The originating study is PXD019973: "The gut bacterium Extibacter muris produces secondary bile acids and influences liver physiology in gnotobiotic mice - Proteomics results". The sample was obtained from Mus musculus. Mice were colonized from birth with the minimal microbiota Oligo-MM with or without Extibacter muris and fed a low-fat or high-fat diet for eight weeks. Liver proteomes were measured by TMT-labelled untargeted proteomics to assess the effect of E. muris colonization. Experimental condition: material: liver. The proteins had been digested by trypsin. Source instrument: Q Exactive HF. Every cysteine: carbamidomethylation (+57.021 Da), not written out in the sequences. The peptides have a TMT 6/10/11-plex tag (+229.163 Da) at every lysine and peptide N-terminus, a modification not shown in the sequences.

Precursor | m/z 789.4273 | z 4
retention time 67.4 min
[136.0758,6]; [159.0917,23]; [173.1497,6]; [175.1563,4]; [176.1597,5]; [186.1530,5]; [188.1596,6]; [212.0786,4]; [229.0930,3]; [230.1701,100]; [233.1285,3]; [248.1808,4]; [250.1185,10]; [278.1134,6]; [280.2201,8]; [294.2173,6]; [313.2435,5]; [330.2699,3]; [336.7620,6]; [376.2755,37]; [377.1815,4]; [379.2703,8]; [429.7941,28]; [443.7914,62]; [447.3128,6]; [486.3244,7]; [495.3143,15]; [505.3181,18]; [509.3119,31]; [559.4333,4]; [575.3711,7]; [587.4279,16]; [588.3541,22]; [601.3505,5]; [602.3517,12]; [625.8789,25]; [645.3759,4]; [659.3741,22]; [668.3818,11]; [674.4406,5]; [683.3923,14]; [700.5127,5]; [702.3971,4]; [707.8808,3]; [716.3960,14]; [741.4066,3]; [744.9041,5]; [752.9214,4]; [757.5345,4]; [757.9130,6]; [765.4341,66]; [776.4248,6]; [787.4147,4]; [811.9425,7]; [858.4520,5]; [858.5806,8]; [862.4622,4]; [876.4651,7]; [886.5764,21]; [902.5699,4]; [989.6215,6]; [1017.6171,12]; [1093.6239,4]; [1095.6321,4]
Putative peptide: KLGEMWNNTAADDKQPYEK (very strong)
Modified residues: only the fixed ones
Molecular formula: C129[13C]16H228N30[15N]4O41S
Mass error: -4.4 ppm
Share of listed intensity explained: 74%
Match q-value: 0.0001
Source protein: High mobility group protein B1 (Hmgb1, P63158)
Protein's organism: Mus musculus
Residues whose order the peaks leave open: A11-D12, K14-Q15
What each peak is: 230.17 whole tag, 765.43 y(4)+, 443.79 b(4)++, 376.28 y(1)+, 509.31 b(5)++, 625.88 y(6)++, 159.09 imm. W, 659.37 b(7)++, 886.58 b(4)+, 505.32 y(2)+, 587.43 b(1)+, 683.39 y(7)++, 716.40 b(8)++, 602.35 b(6)++, 1017.62 b(5)+, 668.38 y(3)+, 379.27 b(3)++, 858.58 a(4)+, 486.32 int(KQ), 811.94 y(10)++, 876.47 y(5)-NH3+, 294.22 b(1)++, 136.08 imm. Y, 776.42 y(9)++, 989.62 a(5)+, 757.91 b(9)-H2O++, 700.51 b(2)+, 601.35 int(DKQ), 757.53 b(3)+, 862.46 y(11)++, 559.43 a(1)+, 229.09 int(NN), 707.88 b(8)-NH3++